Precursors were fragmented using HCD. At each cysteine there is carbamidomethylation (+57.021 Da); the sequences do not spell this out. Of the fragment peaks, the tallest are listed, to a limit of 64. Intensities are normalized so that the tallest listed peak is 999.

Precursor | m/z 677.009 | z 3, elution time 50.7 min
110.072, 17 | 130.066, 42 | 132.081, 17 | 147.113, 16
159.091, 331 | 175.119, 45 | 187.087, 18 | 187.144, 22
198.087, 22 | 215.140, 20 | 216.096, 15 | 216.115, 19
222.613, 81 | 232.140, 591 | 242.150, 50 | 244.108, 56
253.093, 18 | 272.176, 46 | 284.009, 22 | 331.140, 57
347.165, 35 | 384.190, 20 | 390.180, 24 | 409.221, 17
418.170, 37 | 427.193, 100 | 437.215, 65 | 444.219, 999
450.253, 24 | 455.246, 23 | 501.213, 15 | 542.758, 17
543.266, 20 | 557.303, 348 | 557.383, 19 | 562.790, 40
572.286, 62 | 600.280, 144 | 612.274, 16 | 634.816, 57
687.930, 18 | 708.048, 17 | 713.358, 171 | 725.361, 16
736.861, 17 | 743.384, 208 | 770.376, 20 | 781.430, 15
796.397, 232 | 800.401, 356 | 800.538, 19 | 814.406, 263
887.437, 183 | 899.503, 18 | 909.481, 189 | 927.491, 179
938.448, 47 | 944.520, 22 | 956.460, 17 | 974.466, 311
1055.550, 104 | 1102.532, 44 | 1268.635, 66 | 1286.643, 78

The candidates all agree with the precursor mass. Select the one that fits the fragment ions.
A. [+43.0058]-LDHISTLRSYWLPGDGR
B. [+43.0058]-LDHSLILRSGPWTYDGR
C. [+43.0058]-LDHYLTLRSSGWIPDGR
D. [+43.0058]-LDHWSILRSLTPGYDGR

Select C ([+43.0058]-LDHYLTLRSSGWIPDGR). Matched b and y ion counts: 4 for A, 3 for B, 13 for C and 3 for D.

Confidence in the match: confident
Ion assignments: y1 = 175.119; y2 = 232.140; y3 = 347.165; y4 = 444.219; y4++ = 222.613; y5 = 557.303; y6 = 743.384; y7 = 800.401; y8 = 887.437; y9 = 974.466; b8 = 1055.550; b11 = 1286.643; b12++ = 736.861; y4-NH3 = 427.193; y9-H2O = 956.460; b9-H2O++ = 562.790; b11-H2O = 1268.635; b11-H2O++ = 634.816; LT-CO internal = 187.144; LT internal = 215.140; GW internal = 244.108; DH internal = 253.093; SGW internal = 331.140; SSGW internal = 418.170; imm H = 110.072; imm W = 159.091